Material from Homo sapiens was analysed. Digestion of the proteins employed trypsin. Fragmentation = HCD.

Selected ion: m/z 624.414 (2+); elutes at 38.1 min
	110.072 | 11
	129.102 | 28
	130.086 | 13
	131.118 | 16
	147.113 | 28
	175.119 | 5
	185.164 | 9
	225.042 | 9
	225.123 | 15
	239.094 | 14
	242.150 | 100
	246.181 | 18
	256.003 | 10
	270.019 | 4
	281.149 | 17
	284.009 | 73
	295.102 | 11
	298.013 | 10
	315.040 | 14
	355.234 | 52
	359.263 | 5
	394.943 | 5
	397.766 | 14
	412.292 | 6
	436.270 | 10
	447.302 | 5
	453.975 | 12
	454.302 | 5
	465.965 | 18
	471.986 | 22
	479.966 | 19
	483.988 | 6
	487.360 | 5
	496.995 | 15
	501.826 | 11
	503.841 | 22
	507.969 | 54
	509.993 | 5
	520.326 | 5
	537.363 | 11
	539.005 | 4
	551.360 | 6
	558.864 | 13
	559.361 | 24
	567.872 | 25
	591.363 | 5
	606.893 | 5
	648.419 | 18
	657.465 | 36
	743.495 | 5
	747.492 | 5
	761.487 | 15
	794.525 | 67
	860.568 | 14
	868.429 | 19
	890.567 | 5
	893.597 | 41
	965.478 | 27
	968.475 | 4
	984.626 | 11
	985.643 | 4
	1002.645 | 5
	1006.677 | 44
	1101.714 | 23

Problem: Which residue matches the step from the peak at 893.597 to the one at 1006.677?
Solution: The match is leucine or isoleucine (L/I): gap 113.080, residue mass 113.084.

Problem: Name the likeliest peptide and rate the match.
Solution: IQLVHGLKLVK, very high, 99%

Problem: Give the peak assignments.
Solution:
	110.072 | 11 [Imm-H]
	129.102 | 28 [y1-H2O]
	130.086 | 13 [y1-NH3]
	131.118 | 16 [none]
	147.113 | 28 [y1]
	175.119 | 5 [none]
	185.164 | 9 [none]
	225.042 | 9 [none]
	225.123 | 15 [b2-NH3]
	239.094 | 14 [none]
	242.150 | 100 [b2]
	246.181 | 18 [y2]
	256.003 | 10 [none]
	270.019 | 4 [none]
	281.149 | 17 [none]
	284.009 | 73 [none]
	295.102 | 11 [none]
	298.013 | 10 [none]
	315.040 | 14 [none]
	355.234 | 52 [b3]
	359.263 | 5 [y3]
	394.943 | 5 [none]
	397.766 | 14 [y7^2+]
	412.292 | 6 [internal GLKL]
	436.270 | 10 [none]
	447.302 | 5 [y8^2+]
	453.975 | 12 [none]
	454.302 | 5 [b4]
	465.965 | 18 [none]
	471.986 | 22 [none]
	479.966 | 19 [none]
	483.988 | 6 [none]
	487.360 | 5 [y4]
	496.995 | 15 [none]
	501.826 | 11 [b9^2+]
	503.841 | 22 [y9^2+]
	507.969 | 54 [none]
	509.993 | 5 [none]
	520.326 | 5 [none]
	537.363 | 11 [none]
	539.005 | 4 [none]
	551.360 | 6 [b10^2+]
	558.864 | 13 [none]
	559.361 | 24 [y10-NH3^2+]
	567.872 | 25 [y10^2+]
	591.363 | 5 [b5]
	606.893 | 5 [none]
	648.419 | 18 [none]
	657.465 | 36 [y6]
	743.495 | 5 [none]
	747.492 | 5 [none]
	761.487 | 15 [none]
	794.525 | 67 [y7]
	860.568 | 14 [none]
	868.429 | 19 [none]
	890.567 | 5 [none]
	893.597 | 41 [y8]
	965.478 | 27 [none]
	968.475 | 4 [none]
	984.626 | 11 [b9-H2O]
	985.643 | 4 [none]
	1002.645 | 5 [b9]
	1006.677 | 44 [y9]
	1101.714 | 23 [b10]

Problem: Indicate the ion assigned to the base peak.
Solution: The ion b2 accounts for m/z 242.150: the first 2 residues (IQ), charge 1+.

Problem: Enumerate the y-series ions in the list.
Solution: y1, y2, y3, y4, y6, y7, y8, y9 and y10.

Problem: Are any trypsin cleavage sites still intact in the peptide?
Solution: 1 found, after K8.

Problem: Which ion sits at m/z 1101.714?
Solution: At m/z 1101.714: b10, corresponding to the first 10 residues (IQLVHGLKLV), charge 1+.